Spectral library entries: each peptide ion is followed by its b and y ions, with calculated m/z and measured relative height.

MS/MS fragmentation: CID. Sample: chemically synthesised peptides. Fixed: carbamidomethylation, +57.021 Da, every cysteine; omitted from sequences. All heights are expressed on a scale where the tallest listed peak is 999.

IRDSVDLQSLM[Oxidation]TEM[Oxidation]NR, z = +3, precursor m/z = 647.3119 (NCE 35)
270.192 : 19 [b2];
283.124 : 10 [y4^2+];
286.164 : 5 [b5^2+];
289.162 : 92 [y2];
333.647 : 41 [y5^2+];
343.677 : 11 [b6^2+];
385.219 : 10 [b3];
400.219 : 114 [b7^2+];
407.165 : 174 [y6^2+];
436.197 : 221 [y3];
463.707 : 403 [y7^2+];
464.248 : 403 [b8^2+];
472.251 : 25 [b4];
507.764 : 533 [b9^2+];
564.306 : 298 [b10^2+];
565.240 : 331 [y4];
571.252 : 252 [y9^2+];
571.320 : 252 [b5];
627.794 : 122 [y10^2+];
637.824 : 646 [b11^2+];
666.288 : 689 [y5];
685.308 : 64 [y11^2+];
686.347 : 279 [b6];
688.348 : 151 [b12^2+];
734.842 : 39 [y12^2+];
752.869 : 258 [b13^2+];
778.358 : 18 [y13^2+];
799.431 : 236 [b7];
813.323 : 999 [y6];
826.387 : 223 [b14^2+];
835.872 : 15 [y14^2+];
883.408 : 192 [b15^2+];
913.922 : 6 [y15^2+];
926.407 : 222 [y7];
927.489 : 505 [b8];
1013.439 : 367 [y8];
1014.521 : 301 [b9];
1127.605 : 125 [b10];
1141.498 : 25 [y9];
1254.582 : 1 [y10];
1274.641 : 16 [b11];
1369.609 : 1 [y11];
1375.689 : 6 [b12];
1504.731 : 1 [b13]

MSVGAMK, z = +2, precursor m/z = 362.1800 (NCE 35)
147.113 : 29 [y1];
219.080 : 331 [b2];
253.144 : 20 [y5^2+];
278.153 : 23 [y2];
318.148 : 29 [b3];
349.190 : 20 [y3];
375.170 : 7 [b4];
406.212 : 315 [y4];
446.207 : 13 [b5];
505.280 : 816 [y5];
577.247 : 14 [b6];
592.312 : 999 [y6]

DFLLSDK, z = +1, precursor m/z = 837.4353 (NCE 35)
262.140 : 124 [y2];
263.103 : 640 [b2];
349.172 : 976 [y3];
376.187 : 999 [b3];
462.256 : 619 [y4];
489.271 : 269 [b4];
575.340 : 353 [y5];
576.303 : 714 [b5];
691.330 : 81 [b6];
722.408 : 412 [y6]

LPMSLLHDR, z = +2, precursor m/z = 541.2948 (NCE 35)
175.119 : 64 [y1];
211.144 : 34 [b2];
270.648 : 4 [y4^2+];
290.146 : 47 [y2];
327.190 : 6 [y5^2+];
342.185 : 17 [b3];
370.706 : 23 [y6^2+];
427.205 : 199 [y3];
429.217 : 46 [b4];
436.226 : 143 [y7^2+];
454.239 : 4 [b8^2+];
484.753 : 999 [y8^2+];
653.373 : 82 [y5];
655.385 : 42 [b6];
740.405 : 237 [y6];
792.444 : 37 [b7];
871.445 : 210 [y7];
907.471 : 78 [b8];
968.498 : 37 [y8]

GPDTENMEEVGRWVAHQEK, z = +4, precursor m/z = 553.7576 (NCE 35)
181.096 : 10 [y4^3+];
270.108 : 92 [b3];
271.140 : 30 [y4^2+];
276.155 : 14 [y2];
299.824 : 16 [y7^3+];
306.659 : 25 [y5^2+];
351.858 : 8 [y8^3+];
356.193 : 52 [y6^2+];
370.865 : 83 [y9^3+];
371.156 : 83 [b4];
403.888 : 99 [y10^3+];
404.214 : 99 [y3];
446.902 : 90 [y11^3+];
449.233 : 37 [y7^2+];
500.199 : 244 [b5];
527.283 : 73 [y8^2+];
533.596 : 240 [y13^3+];
541.273 : 224 [y4];
555.794 : 1 [y9^2+];
571.611 : 102 [y14^3+];
603.606 : 50 [b16^3+];
605.328 : 358 [y10^2+];
612.310 : 116 [y5];
614.242 : 267 [b6];
614.625 : 267 [y15^3+];
646.292 : 33 [b17^3+];
648.307 : 567 [y16^3+];
658.283 : 44 [b12^2+];
669.849 : 692 [y11^2+];
686.650 : 999 [y17^3+];
689.306 : 110 [b18^3+];
711.378 : 62 [y6];
719.001 : 68 [y18^3+];
734.371 : 469 [y12^2+];
745.282 : 87 [b7];
751.322 : 55 [b13^2+];
799.891 : 123 [y13^2+];
800.857 : 85 [b14^2+];
836.375 : 15 [b15^2+];
856.912 : 99 [y14^2+];
874.325 : 25 [b8];
897.458 : 20 [y7];
921.434 : 48 [y15^2+];
1003.367 : 32 [b9];
1029.471 : 5 [y17^2+];
1033.455 : 2 [b18^2+]

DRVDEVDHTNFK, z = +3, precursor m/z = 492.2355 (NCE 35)
147.113 : 46 [y1];
186.106 : 5 [b3^2+];
255.140 : 40 [y4^2+];
272.135 : 37 [b2];
294.181 : 78 [y2];
308.140 : 13 [b5^2+];
323.669 : 445 [y5^2+];
357.674 : 7 [b6^2+];
371.204 : 74 [b3];
381.182 : 202 [y6^2+];
408.224 : 78 [y3];
415.188 : 19 [b7^2+];
430.717 : 200 [y7^2+];
483.717 : 221 [b8^2+];
486.231 : 999 [b4];
495.238 : 5 [y8^2+];
509.272 : 305 [y4];
534.241 : 103 [b9^2+];
552.751 : 23 [y9^2+];
591.263 : 252 [b10^2+];
602.286 : 68 [y10^2+];
615.273 : 573 [b5];
646.331 : 204 [y5];
664.797 : 296 [b11^2+];
680.336 : 2 [y11^2+];
714.342 : 179 [b6];
761.358 : 198 [y6];
829.369 : 344 [b7];
860.426 : 9 [y7];
966.428 : 18 [b8];
989.469 : 1 [y8];
1067.475 : 2 [b9];
1104.496 : 1 [y9];
1181.518 : 1 [b10]

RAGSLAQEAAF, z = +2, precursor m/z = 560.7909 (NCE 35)
166.086 : 30 [y1];
228.146 : 3 [b2];
237.123 : 51 [y2];
243.145 : 2 [b5^2+];
285.167 : 2 [b3];
308.160 : 11 [y3];
372.199 : 12 [b4];
407.214 : 9 [b8^2+];
437.203 : 22 [y4];
442.733 : 186 [b9^2+];
478.251 : 999 [b10^2+];
485.283 : 80 [b5];
556.320 : 7 [b6];
636.299 : 9 [y6];
684.379 : 39 [b7];
749.383 : 5 [y7];
813.421 : 45 [b8];
836.415 : 2 [y8];
884.458 : 128 [b9];
893.436 : 2 [y9];
955.496 : 121 [b10];
964.473 : 1 [y10]

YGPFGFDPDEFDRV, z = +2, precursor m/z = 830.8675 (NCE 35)
274.187 : 37 [y2];
318.145 : 10 [b3];
389.214 : 22 [y3];
439.206 : 2 [y7^2+];
465.213 : 28 [b4];
522.235 : 53 [b5];
536.283 : 81 [y4];
570.254 : 1 [y9^2+];
598.765 : 3 [y10^2+];
665.325 : 115 [y5];
669.303 : 160 [b6];
672.299 : 18 [y11^2+];
720.825 : 999 [y12^2+];
749.336 : 193 [y13^2+];
772.328 : 102 [b13^2+];
780.352 : 25 [y6];
784.330 : 347 [b7];
877.405 : 882 [y7];
881.383 : 2 [b8];
992.432 : 386 [y8];
996.410 : 51 [b9];
1125.452 : 51 [b10];
1139.500 : 207 [y9];
1196.522 : 372 [y10];
1272.521 : 20 [b11];
1343.590 : 47 [y11];
1387.548 : 29 [b12];
1440.643 : 10 [y12];
1497.664 : 4 [y13]

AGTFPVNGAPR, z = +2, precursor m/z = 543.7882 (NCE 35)
175.119 : 68 [y1];
230.114 : 31 [b3];
272.172 : 61 [y2];
307.174 : 2 [y6^2+];
343.209 : 24 [y3];
355.701 : 74 [y7^2+];
377.182 : 68 [b4];
400.230 : 39 [y4];
429.235 : 127 [y8^2+];
474.235 : 12 [b5];
479.759 : 30 [y9^2+];
508.270 : 59 [y10^2+];
514.273 : 84 [y5];
573.303 : 16 [b6];
613.342 : 20 [y6];
687.346 : 16 [b7];
710.394 : 999 [y7];
744.367 : 6 [b8];
815.405 : 24 [b9];
857.463 : 41 [y8];
912.457 : 4 [b10];
958.510 : 1 [y9]

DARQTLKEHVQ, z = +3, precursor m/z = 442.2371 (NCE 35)
147.076 : 213 [y1];
172.090 : 1 [b3^2+];
187.071 : 10 [b2];
192.106 : 2 [y3^2+];
236.119 : 1 [b4^2+];
246.145 : 117 [y2];
286.643 : 11 [b5^2+];
320.674 : 31 [y5^2+];
343.172 : 26 [b3];
343.185 : 26 [b6^2+];
377.216 : 14 [y6^2+];
383.204 : 10 [y3];
407.233 : 15 [b7^2+];
427.740 : 85 [y7^2+];
471.231 : 24 [b4];
471.754 : 24 [b8^2+];
491.769 : 10 [y8^2+];
512.246 : 48 [y4];
540.283 : 696 [b9^2+];
569.820 : 9 [y9^2+];
572.279 : 79 [b5];
589.817 : 999 [b10^2+];
605.339 : 17 [y10^2+];
640.341 : 60 [y5];
685.363 : 119 [b6];
753.425 : 6 [y6];
813.458 : 19 [b7];
854.473 : 1 [y7];
942.500 : 10 [b8];
1079.559 : 1 [b9];
1138.633 : 1 [y9]